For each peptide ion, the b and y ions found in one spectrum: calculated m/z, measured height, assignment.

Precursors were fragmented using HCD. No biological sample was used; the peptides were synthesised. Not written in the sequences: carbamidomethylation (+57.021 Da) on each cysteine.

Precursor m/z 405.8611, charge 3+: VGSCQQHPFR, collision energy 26
[157.097,7%] = b2+
[175.119,14%] = y1+
[210.124,2%] = y3++
[244.129,1%] = b3+
[278.653,1%] = y4++
[322.187,3%] = y2+
[406.712,2%] = y6++
[419.240,49%] = y3+
[486.727,16%] = y7++
[521.232,1%] = b9++
[530.243,28%] = y8++
[556.299,29%] = y4+
[558.754,100%] = y9++
[684.358,10%] = y5+
[812.416,9%] = y6+
[972.447,2%] = y7+

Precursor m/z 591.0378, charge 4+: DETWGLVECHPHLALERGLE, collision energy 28
[148.060,13%] = y1+
[245.077,82%] = b2+
[261.145,8%] = y2+
[346.124,24%] = b3+
[450.761,5%] = y8++
[477.910,5%] = y12+++
[519.291,2%] = y9++
[520.924,6%] = y13+++
[553.947,26%] = y14+++
[567.817,16%] = y10++
[589.225,3%] = b5+
[603.310,6%] = y5+
[610.649,100%] = y16+++
[636.346,8%] = y11++
[672.676,71%] = y17+++
[702.309,2%] = b6+
[706.358,69%] = y18+++
[716.362,28%] = y12++
[738.697,3%] = b19+++
[780.883,52%] = y13++
[787.431,12%] = y7+
[830.417,69%] = y14++
[886.959,16%] = y15++
[900.515,3%] = y8+
[915.470,95%] = y16++
[1134.627,5%] = y10+

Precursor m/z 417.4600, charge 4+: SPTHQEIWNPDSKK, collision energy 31
[147.113,31%] = y1+
[181.624,11%] = y3++
[185.092,17%] = b2+
[212.103,4%] = b4++
[275.208,7%] = y2+
[276.132,3%] = b5++
[287.663,81%] = y5++
[340.654,15%] = b6++
[344.685,4%] = y6++
[362.240,53%] = y3+
[397.196,10%] = b7++
[423.199,9%] = b4+
[437.725,4%] = y7++
[477.267,50%] = y4+
[490.235,8%] = b8++
[551.257,9%] = b5+
[574.320,100%] = y5+
[680.300,44%] = b6+
[688.362,21%] = y6+
[691.347,2%] = y11++
[793.384,38%] = b7+
[874.442,9%] = y7+
[979.463,4%] = b8+

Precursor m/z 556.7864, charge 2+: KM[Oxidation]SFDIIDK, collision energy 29
[147.113,50%] = y1+
[262.140,100%] = y2+
[276.138,12%] = b2+
[363.170,2%] = b3+
[375.224,26%] = y3+
[483.734,2%] = b8++
[488.308,38%] = y4+
[492.739,2%] = y8++
[510.238,2%] = b4+
[603.335,9%] = y5+
[625.265,30%] = b5+
[738.349,40%] = b6+
[750.403,9%] = y6+
[837.435,72%] = y7+
[851.433,25%] = b7+
[966.460,29%] = b8+
[984.471,65%] = y8+

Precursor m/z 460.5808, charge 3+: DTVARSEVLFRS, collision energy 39
[106.050,6%] = y1+
[217.082,26%] = b2+
[261.655,1%] = y4++
[262.151,8%] = y2+
[272.148,1%] = b5++
[316.150,4%] = b3+
[387.187,1%] = b4+
[409.219,32%] = y3+
[497.277,9%] = y8++
[522.303,42%] = y4+
[532.796,94%] = y9++
[543.289,24%] = b5+
[582.330,100%] = y10++
[621.372,18%] = y5+
[630.321,1%] = b6+
[632.854,4%] = y11++
[637.846,2%] = b11++
[750.414,10%] = y6+
[759.363,10%] = b7+
[837.446,19%] = y7+
[858.432,2%] = b8+

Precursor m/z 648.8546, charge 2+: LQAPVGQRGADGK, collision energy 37
[147.113,14%] = y1+
[204.134,28%] = y2+
[242.150,89%] = b2+
[313.187,16%] = b3+
[492.765,47%] = y10++
[528.283,15%] = y11++
[788.401,33%] = y8+
[887.469,13%] = y9+
[984.522,100%] = y10+
[1055.559,64%] = y11+
[1093.575,11%] = b11+

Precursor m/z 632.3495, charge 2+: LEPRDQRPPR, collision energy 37
[175.119,9%] = y1+
[243.134,9%] = b2+
[369.224,7%] = y3+
[511.286,100%] = y8++
[611.315,72%] = b5+
[653.384,20%] = y5+

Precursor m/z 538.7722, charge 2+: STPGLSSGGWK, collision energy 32
[147.113,5%] = y1+
[189.087,11%] = b2+
[286.140,1%] = b3+
[333.192,2%] = y2+
[343.161,1%] = b4+
[390.214,2%] = y3+
[444.732,100%] = y9++
[447.235,4%] = y4+
[456.245,1%] = b5+
[495.256,1%] = y10++
[534.267,8%] = y5+
[621.299,22%] = y6+
[734.383,13%] = y7+
[791.405,35%] = y8+
[888.457,38%] = y9+

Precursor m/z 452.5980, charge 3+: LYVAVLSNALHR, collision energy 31
[156.593,1%] = y2++
[175.119,24%] = y1+
[213.135,1%] = y3++
[248.653,2%] = y4++
[277.155,71%] = b2+
[305.675,4%] = y5++
[312.178,22%] = y2+
[349.191,14%] = y6++
[376.223,9%] = b3+
[405.733,43%] = y7++
[425.262,20%] = y3+
[447.260,9%] = b4+
[455.267,33%] = y8++
[490.785,41%] = y9++
[496.299,18%] = y4+
[540.320,27%] = y10++
[546.329,3%] = b5+
[610.342,29%] = y5+
[621.851,6%] = y11++
[659.413,1%] = b6+
[697.374,100%] = y6+
[810.458,73%] = y7+
[909.526,24%] = y8+
[931.525,1%] = b9+
[980.564,20%] = y9+

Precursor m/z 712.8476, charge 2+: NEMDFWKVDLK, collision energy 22
[147.113,17%] = y1+
[244.093,39%] = b2+
[260.197,100%] = y2+
[375.133,12%] = b3+
[375.224,14%] = y3+
[468.271,1%] = y7++
[474.292,11%] = y4+
[490.160,13%] = b4+
[583.253,2%] = b9++
[591.305,30%] = y9++
[602.387,10%] = y5+
[637.229,7%] = b5+
[655.826,10%] = y10++
[788.466,13%] = y6+
[823.308,6%] = b6+
[935.535,12%] = y7+
[951.403,2%] = b7+
[1050.562,20%] = y8+
[1165.498,53%] = b9+
[1181.602,21%] = y9+
[1278.582,9%] = b10+

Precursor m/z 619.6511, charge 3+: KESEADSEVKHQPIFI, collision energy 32
[132.102,31%] = y1+
[173.092,1%] = b3++
[258.145,8%] = b2+
[279.170,100%] = y2+
[330.645,1%] = b6++
[345.177,3%] = b3+
[374.161,2%] = b7++
[392.254,1%] = y3+
[438.683,2%] = b8++
[474.219,10%] = b4+
[488.217,1%] = b9++
[489.307,12%] = y4+
[545.257,7%] = b5+
[599.335,6%] = y10++
[617.366,2%] = y5+
[620.794,16%] = b11++
[660.284,22%] = b6+
[684.823,62%] = b12++
[692.367,2%] = y12++
[733.350,11%] = b13++
[747.316,6%] = b7+
[754.425,2%] = y6+
[789.892,35%] = b14++
[800.404,6%] = y14++
[863.426,9%] = b15++
[864.926,3%] = y15++
[876.358,11%] = b8+
[882.520,3%] = y7+
[975.427,6%] = b9+
[981.588,2%] = y8+
[1103.521,3%] = b10+

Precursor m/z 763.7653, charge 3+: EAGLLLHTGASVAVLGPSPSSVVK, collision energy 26
[147.113,3%] = y1+
[201.087,2%] = b2+
[246.181,2%] = y2+
[258.108,1%] = b3+
[308.687,1%] = y6++
[345.250,1%] = y3+
[352.203,1%] = y7++
[371.193,4%] = b4+
[400.729,24%] = y8++
[429.240,5%] = y9++
[432.282,1%] = y4+
[482.267,1%] = b10++
[484.277,2%] = b5+
[485.782,7%] = y10++
[525.783,7%] = b11++
[535.316,2%] = y11++
[570.835,1%] = y12++
[575.317,18%] = b12++
[610.835,67%] = b13++
[616.366,15%] = y6+
[660.370,24%] = b14++
[703.398,4%] = y7+
[716.912,3%] = b15++
[734.420,2%] = b7+
[745.422,3%] = b16++
[800.451,79%] = y8+
[835.467,1%] = b8+
[837.465,1%] = b18++
[846.968,1%] = y18++
[857.473,100%] = y9+
[892.489,1%] = b9+
[903.510,1%] = y19++
[960.052,1%] = y20++
[963.526,3%] = b10+
[970.557,24%] = y10+
[973.023,1%] = b21++
[1022.557,1%] = b22++
[1045.104,1%] = y22++
[1050.558,5%] = b11+
[1069.625,4%] = y11+
[1140.662,2%] = y12+
[1149.626,4%] = b12+
[1220.663,18%] = b13+
[1319.732,12%] = b14+
[1432.816,2%] = b15+
[1489.837,3%] = b16+
[1673.922,1%] = b18+